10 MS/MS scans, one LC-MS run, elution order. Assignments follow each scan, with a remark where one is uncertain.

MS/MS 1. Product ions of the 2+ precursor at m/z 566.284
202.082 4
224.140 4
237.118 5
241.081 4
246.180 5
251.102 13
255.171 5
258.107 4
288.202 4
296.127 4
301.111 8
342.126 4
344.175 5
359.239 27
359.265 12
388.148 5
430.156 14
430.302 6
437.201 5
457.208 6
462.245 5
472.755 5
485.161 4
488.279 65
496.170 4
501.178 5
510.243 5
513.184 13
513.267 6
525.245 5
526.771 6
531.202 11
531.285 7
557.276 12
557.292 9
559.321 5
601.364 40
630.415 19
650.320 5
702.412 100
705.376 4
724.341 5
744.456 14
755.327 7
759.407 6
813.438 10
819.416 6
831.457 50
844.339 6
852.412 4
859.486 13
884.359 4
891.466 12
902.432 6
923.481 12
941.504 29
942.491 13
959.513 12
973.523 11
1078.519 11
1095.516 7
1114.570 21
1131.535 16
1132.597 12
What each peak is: y2 = 288.202, y3 = 359.239, y4 = 488.279, y5 = 601.364, y6 = 702.412, y7 = 831.457, y8 = 959.513, b3 = 301.111, b4 = 430.156, b5 = 531.202, y7-18 = 813.438, y8-18 = 941.504, y8-17 = 942.491, p-18^2+ = 557.276, int QE = 258.107
Best hit: GDQETIEALR - 0.99

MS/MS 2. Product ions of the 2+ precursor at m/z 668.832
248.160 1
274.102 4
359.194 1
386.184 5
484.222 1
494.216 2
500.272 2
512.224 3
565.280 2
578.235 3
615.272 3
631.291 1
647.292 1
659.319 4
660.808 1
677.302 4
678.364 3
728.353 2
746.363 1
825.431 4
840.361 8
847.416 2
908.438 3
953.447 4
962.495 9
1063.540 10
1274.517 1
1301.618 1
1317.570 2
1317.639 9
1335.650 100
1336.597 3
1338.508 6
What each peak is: y2 = 248.160, y5 = 565.280, y6 = 678.364, y7 = 825.431, y8 = 962.495, y9 = 1063.540, b4 = 512.224, y3-18 = 359.194, b4-18 = 494.216
Best hit: SWTHFITSETK - 0.99

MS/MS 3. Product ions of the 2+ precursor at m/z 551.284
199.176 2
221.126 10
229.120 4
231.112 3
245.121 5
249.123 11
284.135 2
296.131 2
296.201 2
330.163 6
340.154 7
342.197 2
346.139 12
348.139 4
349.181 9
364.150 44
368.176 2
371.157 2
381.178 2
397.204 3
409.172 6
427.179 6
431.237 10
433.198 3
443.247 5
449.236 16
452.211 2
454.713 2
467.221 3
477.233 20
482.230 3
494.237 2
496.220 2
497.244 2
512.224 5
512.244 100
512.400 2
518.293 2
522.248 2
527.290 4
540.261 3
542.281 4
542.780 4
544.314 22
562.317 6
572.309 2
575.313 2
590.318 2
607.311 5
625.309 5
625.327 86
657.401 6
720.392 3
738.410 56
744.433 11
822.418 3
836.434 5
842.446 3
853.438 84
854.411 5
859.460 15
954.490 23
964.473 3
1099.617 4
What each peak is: y3 = 349.181, y4 = 512.244, y5 = 625.327, y6 = 738.410, y7 = 853.438, y8 = 954.490, b2 = 249.123, b3 = 364.150, b4 = 477.233, b5 = 590.318, y2-17 = 245.121, y4-18 = 494.237, y5-18 = 607.311, y6-18 = 720.392, b2-18 = 231.112, b3-18 = 346.139, b5-18 = 572.309, a2 = 221.126, a4 = 449.236, p-18^2+ = 542.281, int TDL = 330.163, int TDLI = 443.247, p-18^2+ iso1 = 542.780
Best hit: FTDLIYSSR - 0.99

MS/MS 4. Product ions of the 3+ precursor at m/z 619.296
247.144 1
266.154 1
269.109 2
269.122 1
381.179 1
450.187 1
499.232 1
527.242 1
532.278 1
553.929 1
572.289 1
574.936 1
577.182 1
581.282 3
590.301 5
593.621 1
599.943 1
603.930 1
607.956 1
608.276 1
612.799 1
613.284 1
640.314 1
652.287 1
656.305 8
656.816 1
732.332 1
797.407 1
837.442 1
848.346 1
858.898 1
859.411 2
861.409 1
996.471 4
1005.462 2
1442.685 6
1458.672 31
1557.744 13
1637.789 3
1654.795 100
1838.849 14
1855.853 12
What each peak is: y7 = 859.411, y8 = 996.471, y10^2+ = 612.799, y11^2+ = 656.305, y12 = 1458.672, y13 = 1557.744, y14 = 1654.795, y15^3+ = 581.282, b9^2+ = 499.232, y14-17 = 1637.789, b4-17 = 381.179, p-18^3+ = 613.284, int VF = 247.144
Best hit: NSPVFSEVHHMISSER - 0.90

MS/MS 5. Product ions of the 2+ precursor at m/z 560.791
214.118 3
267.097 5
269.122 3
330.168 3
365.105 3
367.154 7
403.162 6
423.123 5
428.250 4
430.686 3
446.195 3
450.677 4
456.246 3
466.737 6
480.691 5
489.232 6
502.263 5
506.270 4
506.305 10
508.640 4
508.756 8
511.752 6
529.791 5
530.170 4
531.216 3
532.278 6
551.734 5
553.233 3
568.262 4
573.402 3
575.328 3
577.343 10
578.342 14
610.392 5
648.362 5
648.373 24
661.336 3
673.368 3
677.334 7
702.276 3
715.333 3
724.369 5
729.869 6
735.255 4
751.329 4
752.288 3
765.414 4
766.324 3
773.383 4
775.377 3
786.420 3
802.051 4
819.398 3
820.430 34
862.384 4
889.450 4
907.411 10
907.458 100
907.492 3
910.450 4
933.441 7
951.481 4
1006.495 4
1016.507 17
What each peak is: y4 = 506.305, y5 = 577.343, y6 = 648.373, y8 = 820.430, y9 = 907.458, b2 = 214.118, y9-18 = 889.450
Best hit: NVSGDAAALFR - 0.99

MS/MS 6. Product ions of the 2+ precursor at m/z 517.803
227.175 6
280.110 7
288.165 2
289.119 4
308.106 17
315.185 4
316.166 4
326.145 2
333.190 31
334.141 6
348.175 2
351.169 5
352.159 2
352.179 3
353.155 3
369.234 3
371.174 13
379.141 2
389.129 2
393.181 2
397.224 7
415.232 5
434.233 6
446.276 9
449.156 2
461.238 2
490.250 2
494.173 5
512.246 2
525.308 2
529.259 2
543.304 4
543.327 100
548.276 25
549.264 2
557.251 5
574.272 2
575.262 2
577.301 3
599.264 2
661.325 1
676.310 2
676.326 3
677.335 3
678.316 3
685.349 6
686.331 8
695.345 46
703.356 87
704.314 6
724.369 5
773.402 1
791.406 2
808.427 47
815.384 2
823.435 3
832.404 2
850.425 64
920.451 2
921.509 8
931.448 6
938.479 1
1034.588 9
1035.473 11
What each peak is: y3 = 333.190, y4 = 434.233, y5 = 548.276, y6 = 695.345, y6^2+ = 348.175, y7 = 808.427, y8 = 921.509, b2 = 227.175, y6-18 = 677.335, y6-17 = 678.316, y7-17 = 791.406, p = 1034.588
Best hit: ILLFNTTGR - 0.99

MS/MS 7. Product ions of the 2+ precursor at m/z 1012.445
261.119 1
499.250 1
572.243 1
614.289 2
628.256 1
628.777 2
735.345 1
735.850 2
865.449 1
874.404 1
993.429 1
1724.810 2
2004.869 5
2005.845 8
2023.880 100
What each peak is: y4 = 614.289, y12^2+ = 735.345, p = 2023.880
Best hit: EYFDTLDHQGGFFYER - 0.60 / anything else - 0.40

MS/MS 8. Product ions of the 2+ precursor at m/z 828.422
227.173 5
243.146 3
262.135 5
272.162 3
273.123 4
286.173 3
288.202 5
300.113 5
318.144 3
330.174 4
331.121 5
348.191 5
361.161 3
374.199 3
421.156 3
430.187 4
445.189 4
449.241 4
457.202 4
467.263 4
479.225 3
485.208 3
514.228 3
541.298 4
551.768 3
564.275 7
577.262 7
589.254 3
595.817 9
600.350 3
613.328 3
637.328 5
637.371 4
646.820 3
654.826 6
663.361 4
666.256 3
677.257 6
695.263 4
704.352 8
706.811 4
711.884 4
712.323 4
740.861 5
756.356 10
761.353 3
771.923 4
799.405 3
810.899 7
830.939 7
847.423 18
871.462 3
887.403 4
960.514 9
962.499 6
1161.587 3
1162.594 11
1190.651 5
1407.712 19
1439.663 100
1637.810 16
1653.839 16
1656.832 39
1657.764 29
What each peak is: y2 = 288.202, y7 = 847.423, y8 = 960.514, y10 = 1161.587, y11^2+ = 654.826, y12 = 1407.712, y12^2+ = 704.352, b3 = 348.191, y5-18 = 600.350, b5-18 = 564.275
Best hit: FTVFSNLDNTTQLR - 0.90

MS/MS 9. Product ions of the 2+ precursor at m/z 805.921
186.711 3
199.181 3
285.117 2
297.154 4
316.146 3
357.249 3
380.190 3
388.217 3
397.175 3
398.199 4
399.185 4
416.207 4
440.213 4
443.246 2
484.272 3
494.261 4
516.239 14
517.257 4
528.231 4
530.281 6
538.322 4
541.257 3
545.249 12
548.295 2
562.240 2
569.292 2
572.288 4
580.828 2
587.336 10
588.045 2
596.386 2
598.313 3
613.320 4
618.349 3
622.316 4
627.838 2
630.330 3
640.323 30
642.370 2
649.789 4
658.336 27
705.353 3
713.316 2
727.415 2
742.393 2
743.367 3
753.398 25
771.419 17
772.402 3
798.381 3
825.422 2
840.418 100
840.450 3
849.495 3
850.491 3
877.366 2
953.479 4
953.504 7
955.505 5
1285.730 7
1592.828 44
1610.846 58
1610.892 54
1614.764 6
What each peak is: y4 = 516.239, y6 = 743.367, y7 = 840.418, y8 = 953.504, y10^2+ = 598.313, b4 = 416.207, b5 = 545.249, b6 = 658.336, b7 = 771.419, b3-18 = 285.117, b4-18 = 398.199, b4-17 = 399.185, b5-17 = 528.231, b6-18 = 640.323, b7-18 = 753.398, a4 = 388.217, a5 = 517.257, int SIEL = 443.246
Best hit: QSSIELIPNLPEDR - 0.90

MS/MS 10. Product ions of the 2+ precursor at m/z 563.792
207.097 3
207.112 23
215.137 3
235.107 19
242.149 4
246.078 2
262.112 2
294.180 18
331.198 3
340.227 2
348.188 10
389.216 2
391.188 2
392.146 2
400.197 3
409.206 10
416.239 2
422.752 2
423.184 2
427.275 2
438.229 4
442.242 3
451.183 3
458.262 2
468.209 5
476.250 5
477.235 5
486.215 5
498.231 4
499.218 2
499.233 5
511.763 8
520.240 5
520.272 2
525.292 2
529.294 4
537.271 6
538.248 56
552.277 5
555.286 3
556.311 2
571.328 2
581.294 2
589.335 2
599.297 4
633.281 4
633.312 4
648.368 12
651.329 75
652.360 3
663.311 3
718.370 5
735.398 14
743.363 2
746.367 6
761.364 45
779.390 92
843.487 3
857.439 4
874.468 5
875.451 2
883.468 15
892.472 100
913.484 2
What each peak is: y2 = 294.180, y3 = 409.206, y4 = 538.248, y5 = 651.329, y6 = 779.390, y7 = 892.472, y8^2+ = 520.272, b2 = 235.107, b3 = 348.188, b4 = 476.250, b5 = 589.335, b6 = 718.370, y4-18 = 520.240, y5-18 = 633.312, y7-18 = 874.468, y7-17 = 875.451, y7-17^2+ = 438.229, y8-17^2+ = 511.763, b5-18 = 571.328, a2 = 207.112, int LQ = 242.149, int FLQ = 389.216, int EDF = 392.146, int QLED = 486.215
Best hit: SFLQLEDFK - 0.99
Probable co-eluting peptide: EIFSGFLPSK (2+, m/z 562.80): y3 = 331.198, b4 = 477.235, y6 = 648.368, y7 = 735.398

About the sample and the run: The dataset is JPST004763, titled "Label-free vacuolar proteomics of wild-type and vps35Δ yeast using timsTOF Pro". The analysed material came from Saccharomyces cerevisiae. The sample: strain: BY4741; material: isolated vacuoles; genotype: vps35 deletion; time: stationary phase. The proteins underwent trypsin digestion. Analysis was carried out on timsTOF Pro.